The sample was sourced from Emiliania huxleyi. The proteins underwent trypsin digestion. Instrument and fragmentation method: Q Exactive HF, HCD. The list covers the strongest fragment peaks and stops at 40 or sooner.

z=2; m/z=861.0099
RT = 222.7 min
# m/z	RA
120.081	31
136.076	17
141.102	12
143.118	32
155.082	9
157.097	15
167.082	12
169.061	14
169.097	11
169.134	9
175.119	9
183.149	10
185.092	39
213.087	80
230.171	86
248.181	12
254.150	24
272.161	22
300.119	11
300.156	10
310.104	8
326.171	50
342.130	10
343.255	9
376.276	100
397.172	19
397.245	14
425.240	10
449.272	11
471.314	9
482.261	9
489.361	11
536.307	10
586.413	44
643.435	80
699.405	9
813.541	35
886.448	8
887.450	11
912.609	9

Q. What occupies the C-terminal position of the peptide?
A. Lysine (K).

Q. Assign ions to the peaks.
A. {"376.276": "y_1 +K(+229.16)", "489.361": "y_2 +L", "586.413": "y_3 +P", "643.435": "y_4 +G", "813.541": "y_6 +GL", "912.609": "y_7 +V", "300.156": "b_3 +(+42.01)-SGI", "169.061": "b_2-H2O", "272.161": "a_3", "300.119": "int(SPD)", "326.171": "int(PDL)", "397.172": "int(PSPD)", "425.240": "int(PDLV)", "482.261": "int(PDLVG)", "230.171": "intact tag"}

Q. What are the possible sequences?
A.
  (+42.01)-SGIPSPDLVGLGPLK(+229.16), near certain, 99%

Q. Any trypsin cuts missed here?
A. No.

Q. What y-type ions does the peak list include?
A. y1, y2, y3, y4, y6 and y7.